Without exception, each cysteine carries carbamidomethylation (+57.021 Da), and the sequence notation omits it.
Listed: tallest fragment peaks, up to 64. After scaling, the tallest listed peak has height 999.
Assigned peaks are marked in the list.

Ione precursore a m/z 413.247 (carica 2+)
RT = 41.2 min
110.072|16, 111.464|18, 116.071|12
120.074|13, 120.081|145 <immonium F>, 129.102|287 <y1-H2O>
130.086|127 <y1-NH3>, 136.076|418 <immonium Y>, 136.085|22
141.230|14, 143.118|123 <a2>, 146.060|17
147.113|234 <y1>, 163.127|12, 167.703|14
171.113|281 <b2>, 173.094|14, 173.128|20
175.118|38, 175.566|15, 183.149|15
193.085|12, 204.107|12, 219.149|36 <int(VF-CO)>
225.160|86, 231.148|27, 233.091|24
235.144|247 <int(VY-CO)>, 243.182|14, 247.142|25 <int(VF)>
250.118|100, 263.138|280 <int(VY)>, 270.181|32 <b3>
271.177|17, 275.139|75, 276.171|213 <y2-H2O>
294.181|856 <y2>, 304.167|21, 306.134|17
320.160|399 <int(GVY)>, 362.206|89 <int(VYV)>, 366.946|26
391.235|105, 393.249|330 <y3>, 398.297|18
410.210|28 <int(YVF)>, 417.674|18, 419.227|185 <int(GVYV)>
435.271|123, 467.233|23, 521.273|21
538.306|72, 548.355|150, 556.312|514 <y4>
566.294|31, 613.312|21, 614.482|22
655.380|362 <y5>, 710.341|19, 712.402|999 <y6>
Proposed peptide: LGVYVFK
P(correct): 99%
Chemical formula: C42H64N8O9
Matched intensity: 83%
From protein: Multimerin-1 (MMRN1, Q13201)
Neutral mass: 824.479 Da
Order not shown by the fragments: none

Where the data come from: The sample was taken from Homo sapiens. Peptide fragmentation: HCD.